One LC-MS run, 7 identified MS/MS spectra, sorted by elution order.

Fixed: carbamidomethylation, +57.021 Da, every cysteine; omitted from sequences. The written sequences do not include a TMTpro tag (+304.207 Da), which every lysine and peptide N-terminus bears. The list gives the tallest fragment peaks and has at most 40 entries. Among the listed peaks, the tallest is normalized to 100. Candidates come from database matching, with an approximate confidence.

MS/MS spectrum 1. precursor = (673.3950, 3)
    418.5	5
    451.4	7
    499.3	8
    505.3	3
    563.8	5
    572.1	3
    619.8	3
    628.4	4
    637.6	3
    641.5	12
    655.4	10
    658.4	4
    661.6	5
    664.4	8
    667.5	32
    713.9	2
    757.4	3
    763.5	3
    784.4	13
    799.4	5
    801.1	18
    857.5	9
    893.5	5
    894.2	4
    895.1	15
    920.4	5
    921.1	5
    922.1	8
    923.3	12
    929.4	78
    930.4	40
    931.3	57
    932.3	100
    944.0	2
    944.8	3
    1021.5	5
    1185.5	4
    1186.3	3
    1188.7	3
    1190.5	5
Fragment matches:
451.4	y1 +K
628.4	y5 2+
757.4	y8 2+ +SGN
801.1	y9 2+ +S
418.5	b1 +L
505.3	b2 +S
763.5	b5 +SGN
1021.5	b7 +EE
784.4	b9 2+ +NK
499.3	y3 2+ or y8-H2O 3+
667.5	precursor-H2O 3+
Best match: LSSGNEENKK
Estimated confidence: very strong, 99%

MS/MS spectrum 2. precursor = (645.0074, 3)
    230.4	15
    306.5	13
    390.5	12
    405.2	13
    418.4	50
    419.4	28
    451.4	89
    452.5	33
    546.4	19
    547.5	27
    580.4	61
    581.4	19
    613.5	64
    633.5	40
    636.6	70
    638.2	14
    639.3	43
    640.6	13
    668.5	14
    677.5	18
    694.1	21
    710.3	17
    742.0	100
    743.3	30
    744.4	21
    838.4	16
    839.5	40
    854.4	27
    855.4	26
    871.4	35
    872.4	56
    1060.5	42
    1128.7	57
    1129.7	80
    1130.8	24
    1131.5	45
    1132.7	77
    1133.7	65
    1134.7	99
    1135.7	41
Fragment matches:
451.4	y1 +K
580.4	y2 +E
405.2	y4 2+ +TQ
636.6	b3 +MVT
613.5	b8 2+
677.5	b9 2+ +Q
742.0	b10 2+ +E
640.6	y8-H2O 2+
668.5	b9-H2O 2+
639.3	precursor-H2O 3+
452.5	y1 M+1
581.4	y2 M+1
Best match: MVTETEETQEK
Estimated confidence: strong, 90%

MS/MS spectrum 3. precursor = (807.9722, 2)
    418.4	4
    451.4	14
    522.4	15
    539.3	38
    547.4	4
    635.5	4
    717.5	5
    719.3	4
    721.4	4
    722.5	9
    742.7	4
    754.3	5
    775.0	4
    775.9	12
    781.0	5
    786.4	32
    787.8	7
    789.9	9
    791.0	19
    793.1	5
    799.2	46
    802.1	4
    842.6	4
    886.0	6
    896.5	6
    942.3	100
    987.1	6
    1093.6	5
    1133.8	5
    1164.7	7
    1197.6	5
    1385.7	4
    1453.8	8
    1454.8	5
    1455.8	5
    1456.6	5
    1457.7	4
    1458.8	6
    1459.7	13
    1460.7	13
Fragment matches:
451.4	y1 +K
522.4	y2 +A
635.5	y3 +I
896.5	y5 +TC
1197.6	y8 +ETA
418.4	b1 +L
547.4	b2 +E
719.3	b4 +TA
1093.6	b7 +TCI
1164.7	b8 +A
799.2	precursor-H2O 2+
Best match: LETATCIAK
Estimated confidence: very strong, 99%

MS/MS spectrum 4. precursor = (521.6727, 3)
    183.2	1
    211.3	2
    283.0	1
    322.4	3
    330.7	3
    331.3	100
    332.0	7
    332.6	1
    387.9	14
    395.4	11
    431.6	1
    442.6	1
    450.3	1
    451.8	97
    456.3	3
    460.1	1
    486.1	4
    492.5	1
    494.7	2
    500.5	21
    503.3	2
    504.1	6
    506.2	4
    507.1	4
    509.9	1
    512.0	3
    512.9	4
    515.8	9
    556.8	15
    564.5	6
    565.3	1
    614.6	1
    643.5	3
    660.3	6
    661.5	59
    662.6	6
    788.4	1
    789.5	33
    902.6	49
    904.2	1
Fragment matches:
564.5	y2 +LK
661.5	y3 +P
331.3	y3 2+
387.9	y4 2+ +L
789.5	b4
395.4	b4 2+
902.6	b5 +L
451.8	b5 2+
500.5	b6 2+ +P
556.8	b7 2+ +L
515.8	precursor-H2O 3+
565.3	y2 M+1
662.6	y3 M+1
Best match: EIIELPLK
Estimated confidence: very strong, 99%

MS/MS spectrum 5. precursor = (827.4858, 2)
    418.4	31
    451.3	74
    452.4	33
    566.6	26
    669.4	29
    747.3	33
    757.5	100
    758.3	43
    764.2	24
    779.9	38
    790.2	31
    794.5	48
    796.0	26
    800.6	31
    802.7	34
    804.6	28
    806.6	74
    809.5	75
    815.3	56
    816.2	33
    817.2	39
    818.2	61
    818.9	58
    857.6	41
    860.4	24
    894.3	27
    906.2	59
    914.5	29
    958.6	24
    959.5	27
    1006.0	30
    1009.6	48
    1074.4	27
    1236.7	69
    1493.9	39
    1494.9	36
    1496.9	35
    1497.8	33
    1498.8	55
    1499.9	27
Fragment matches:
794.5	y6
1236.7	y10
418.4	b1 +I
747.3	b4 +TNN
860.4	b5 +I
959.5	b6 +V
818.2	precursor-H2O 2+
Best match: ITNNIVYFLPR
Estimated confidence: strong, 90%

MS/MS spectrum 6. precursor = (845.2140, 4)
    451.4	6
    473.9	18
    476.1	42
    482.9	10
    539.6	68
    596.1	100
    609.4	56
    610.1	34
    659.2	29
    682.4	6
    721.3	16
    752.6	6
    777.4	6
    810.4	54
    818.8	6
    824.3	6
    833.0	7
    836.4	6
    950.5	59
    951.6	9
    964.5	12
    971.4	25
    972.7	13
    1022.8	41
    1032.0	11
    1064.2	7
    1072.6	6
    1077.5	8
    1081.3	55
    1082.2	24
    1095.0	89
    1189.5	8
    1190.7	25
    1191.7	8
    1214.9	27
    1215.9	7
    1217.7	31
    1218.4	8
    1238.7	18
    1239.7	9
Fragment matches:
451.4	y1 +K
752.6	y4 +GDE
950.5	y6 +PT
476.1	y6 2+
1217.7	y9 +PGI
609.4	y9 2+
659.2	y10 2+ +V
1095.0	y18 2+
964.5	b6
482.9	b6 2+
1077.5	b7 +I
539.6	b7 2+
1190.7	b8 +L
596.1	b8 2+
1032.0	b16 2+
1081.3	b17 2+ +V
1214.9	b20 2+ +PGI
836.4	y5-NH3
1022.8	b16-H2O 2+
951.6	y6 M+1
1191.7	b8 M+1
Best match: NETVSEILPSTCIVTLVPGIPTGDEK
Estimated confidence: strong, 90%

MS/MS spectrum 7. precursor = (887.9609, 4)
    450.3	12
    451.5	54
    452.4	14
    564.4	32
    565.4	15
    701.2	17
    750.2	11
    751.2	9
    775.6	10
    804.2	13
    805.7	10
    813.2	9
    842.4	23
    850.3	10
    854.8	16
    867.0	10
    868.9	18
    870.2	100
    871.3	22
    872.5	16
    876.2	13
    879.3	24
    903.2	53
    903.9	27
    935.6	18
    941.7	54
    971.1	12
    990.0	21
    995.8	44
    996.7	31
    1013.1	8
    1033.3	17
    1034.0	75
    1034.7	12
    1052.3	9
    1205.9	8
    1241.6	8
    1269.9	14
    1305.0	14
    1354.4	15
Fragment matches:
451.5	y1 +K
564.4	y2 +I
842.4	y4 +DY
941.7	y5 +V
868.9	y13 2+
990.0	y15 2+ +EL
935.6	b14 2+
971.1	b15 2+ +A
1305.0	b21 2+
1354.4	b22 2+ +V
452.4	y1 M+1
565.4	y2 M+1
Best match: DVQNTFYDIVAELGAMEHAQAVDYIK
Estimated confidence: strong, 90%

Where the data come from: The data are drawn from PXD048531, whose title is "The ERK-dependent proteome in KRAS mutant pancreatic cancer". Origin (species): Homo sapiens. The study maps ERK-dependent protein and phosphosite changes in KRAS mutant pancreatic cancer cell lines treated with the selective ERK1/2 inhibitor SCH772984 or DMSO for 1 and 24 h. Each cell line forms one TMTpro 16-plex set (quadruplicates per condition and time), fractionated by high-pH reversed phase and analysed for global proteome and Fe-NTA/TiO2-enriched phosphoproteome. Urea lysis, reduction/alkylation, LysC/trypsin digestion, TMTpro 16-plex labelling, high-pH RP fractionation (24 proteome fractions; Fe-NTA then TiO2 phosphoenrichment), nanoLC C18 120 min on Orbitrap Fusion Lumos, SPS-MS3 for proteome, HCD MS2 for phosphoproteome. Conditions of this sample: material: cultured cells; health: pancreatic ductal adenocarcinoma (KRAS mutant); extract: total peptides (global proteome); multiplexed conditions: SCH772984 1 uM vs vehicle (DMSO), 1 h and 24 h; fraction: 8. Proteins were cut into peptides with trypsin. Instrument and fragmentation method: Orbitrap Fusion Lumos, CID. Fragment masses are of low resolution, good to about 0.5 m/z.